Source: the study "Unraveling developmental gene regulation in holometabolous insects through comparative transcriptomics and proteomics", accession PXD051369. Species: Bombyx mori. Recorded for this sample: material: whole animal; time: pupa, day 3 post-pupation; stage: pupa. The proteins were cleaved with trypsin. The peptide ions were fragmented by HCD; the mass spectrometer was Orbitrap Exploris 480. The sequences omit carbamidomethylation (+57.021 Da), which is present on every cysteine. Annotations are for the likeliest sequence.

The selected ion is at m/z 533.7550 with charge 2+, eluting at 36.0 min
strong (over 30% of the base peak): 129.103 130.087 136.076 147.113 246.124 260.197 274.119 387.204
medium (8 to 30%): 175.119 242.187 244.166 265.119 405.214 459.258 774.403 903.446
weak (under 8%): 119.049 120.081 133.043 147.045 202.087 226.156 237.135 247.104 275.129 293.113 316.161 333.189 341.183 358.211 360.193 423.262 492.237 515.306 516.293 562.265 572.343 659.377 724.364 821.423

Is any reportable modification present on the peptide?
Nope.

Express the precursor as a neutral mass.
Neutral mass: 1065.495 Da; formula: (m/z − 1.00728) × 2.

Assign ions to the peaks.
ion	m/z
y1	147.113
y2	244.166
y3	358.211
y4	459.258
y5	572.343
y6	659.377
y7	774.403
y8	903.446
b2	293.113
y1-H2O	129.103
y1-NH3	130.087
y2-H2O	226.156
y3-NH3	341.183
a2	265.119
Imm-Y	136.076

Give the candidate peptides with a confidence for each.
YEDSITNPK, firm

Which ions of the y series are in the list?
y1, y2, y3, y4, y5, y6, y7 and y8.